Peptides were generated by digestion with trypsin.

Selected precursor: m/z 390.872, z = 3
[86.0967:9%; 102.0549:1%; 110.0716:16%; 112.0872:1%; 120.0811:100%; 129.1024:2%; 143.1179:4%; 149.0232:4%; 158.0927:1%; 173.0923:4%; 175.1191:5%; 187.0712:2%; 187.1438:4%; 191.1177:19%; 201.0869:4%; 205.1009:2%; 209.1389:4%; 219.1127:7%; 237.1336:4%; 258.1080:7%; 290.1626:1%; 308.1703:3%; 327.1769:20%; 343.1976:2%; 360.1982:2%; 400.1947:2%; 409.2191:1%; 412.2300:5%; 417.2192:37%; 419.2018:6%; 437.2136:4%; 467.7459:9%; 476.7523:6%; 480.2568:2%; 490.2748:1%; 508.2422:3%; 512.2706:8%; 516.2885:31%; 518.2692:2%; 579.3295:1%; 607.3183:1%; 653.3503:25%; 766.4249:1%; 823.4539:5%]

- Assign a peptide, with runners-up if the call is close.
  FAEGIHVGGQR 99%

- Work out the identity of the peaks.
  175.1191 = y1, 360.1982 = y3, 417.2192 = y4, 516.2885 = y5, 653.3503 = y6, 327.1769 = y6^2+, 766.4249 = y7, 823.4539 = y8, 412.2300 = y8^2+, 476.7523 = y9^2+, 512.2706 = y10^2+, 219.1127 = b2, 158.0927 = y1-NH3, 400.1947 = y4-NH3, 467.7459 = y9-H2O^2+, 191.1177 = a2, 173.0923 = int(AE-CO), 187.0712 = int(EG), 201.0869 = int(AE), 209.1389 = int(HV-CO), 237.1336 = int(HV), 258.1080 = int(AEG), 308.1703 = int(GIH), 437.2136 = int(EGIH), 86.0967 = immonium L/I, 102.0549 = immonium E, 110.0716 = immonium H, 112.0872 = immonium R-NH3, 120.0811 = immonium F